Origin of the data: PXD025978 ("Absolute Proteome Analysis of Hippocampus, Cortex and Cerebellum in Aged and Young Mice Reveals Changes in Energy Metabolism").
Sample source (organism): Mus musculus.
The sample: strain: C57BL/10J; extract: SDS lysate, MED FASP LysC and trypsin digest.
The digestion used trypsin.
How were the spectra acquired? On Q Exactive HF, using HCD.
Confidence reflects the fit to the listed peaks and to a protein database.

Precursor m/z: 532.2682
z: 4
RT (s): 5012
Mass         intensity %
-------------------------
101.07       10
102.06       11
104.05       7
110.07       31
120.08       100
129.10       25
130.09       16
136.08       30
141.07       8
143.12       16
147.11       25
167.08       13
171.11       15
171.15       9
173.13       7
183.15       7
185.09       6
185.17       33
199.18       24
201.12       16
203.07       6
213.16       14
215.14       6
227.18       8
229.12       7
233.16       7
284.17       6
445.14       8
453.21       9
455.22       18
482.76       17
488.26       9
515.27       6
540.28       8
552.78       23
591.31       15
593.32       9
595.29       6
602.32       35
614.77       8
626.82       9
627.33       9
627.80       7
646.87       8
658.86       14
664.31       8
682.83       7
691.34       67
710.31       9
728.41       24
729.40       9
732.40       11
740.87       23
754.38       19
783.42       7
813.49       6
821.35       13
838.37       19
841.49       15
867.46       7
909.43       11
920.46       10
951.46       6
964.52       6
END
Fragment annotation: 102.06 a1 | 104.05 Imm-M | 110.07 Imm-H | 120.08 Imm-F | 129.10 y1-H2O | 130.09 y1-NH3 | 136.08 Imm-Y | 147.11 y1 | 284.17 y2 | 445.14 b4-H2O | 488.26 y8++ | 552.78 y9++ | 593.32 y10-H2O++ | 602.32 y10++ | 658.86 y11++ | 682.83 b12++ | 732.40 y12++
Likeliest peptide: EMSDVTFLVEGRPFYAHK 0.90
PTMs: none; Error: +6.3 ppm; Matched intensity: 38%; Bonds covered: 8 of 17; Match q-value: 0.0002; From protein: Ankyrin repeat- and BTB/POZ domain-containing protein 3 (Abtb3, Q6GQW0); Species: Mus musculus; Neutral mass: 2125.044 Da; Residues whose order the peaks leave open: E1-T6, G11-R12, P13-A16